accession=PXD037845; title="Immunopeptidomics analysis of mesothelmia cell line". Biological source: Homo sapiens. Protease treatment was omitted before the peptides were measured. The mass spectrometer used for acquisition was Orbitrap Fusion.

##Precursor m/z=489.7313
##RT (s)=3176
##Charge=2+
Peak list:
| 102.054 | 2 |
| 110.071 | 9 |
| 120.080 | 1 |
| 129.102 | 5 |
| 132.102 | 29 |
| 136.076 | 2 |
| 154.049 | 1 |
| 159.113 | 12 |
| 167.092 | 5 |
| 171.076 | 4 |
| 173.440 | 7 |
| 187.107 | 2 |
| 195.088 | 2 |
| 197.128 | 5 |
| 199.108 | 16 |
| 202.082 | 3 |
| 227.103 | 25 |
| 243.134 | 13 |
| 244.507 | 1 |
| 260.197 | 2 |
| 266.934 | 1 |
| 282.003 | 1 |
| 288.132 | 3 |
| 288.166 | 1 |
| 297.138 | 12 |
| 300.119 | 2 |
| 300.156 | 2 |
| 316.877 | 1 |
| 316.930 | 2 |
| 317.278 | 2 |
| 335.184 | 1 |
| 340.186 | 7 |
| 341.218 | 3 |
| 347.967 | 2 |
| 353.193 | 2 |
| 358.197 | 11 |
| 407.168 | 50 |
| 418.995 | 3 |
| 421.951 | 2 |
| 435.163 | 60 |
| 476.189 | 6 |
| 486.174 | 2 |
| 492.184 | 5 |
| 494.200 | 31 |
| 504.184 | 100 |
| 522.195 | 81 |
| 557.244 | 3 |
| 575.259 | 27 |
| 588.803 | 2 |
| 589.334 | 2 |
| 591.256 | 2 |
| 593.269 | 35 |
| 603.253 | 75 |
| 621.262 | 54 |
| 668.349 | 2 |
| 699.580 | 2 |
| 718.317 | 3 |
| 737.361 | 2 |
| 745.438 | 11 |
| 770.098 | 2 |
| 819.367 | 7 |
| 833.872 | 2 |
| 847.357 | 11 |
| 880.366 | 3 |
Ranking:
- [-17.0265]-QEGHSVPEI [98%]
PTMs: cyclisation to pyroglutamate on the N-terminus
Cleavages seen: 5 of 8
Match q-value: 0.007
Explained peaks: 102.054 is immonium E; 110.071 is immonium H; 132.102 is y1+; 159.113 is internal-SV-CO; 167.092 is internal-GH-CO; 187.107 is internal-SV; 195.088 is internal-GH; 197.128 is internal-VP; 199.108 is internal-PE-CO; 227.103 is internal-PE; 243.134 is y2-H2O+; 340.186 is y3-H2O+; 358.197 is y3+; 407.168 is a4+; 435.163 is b4+; 494.200 is a5+; 504.184 is b5-H2O+; 522.195 is b5+; 593.269 is a6+; 603.253 is b6-H2O+; 621.262 is b6+; 718.317 is b7+; 819.367 is a8+; 847.357 is b8+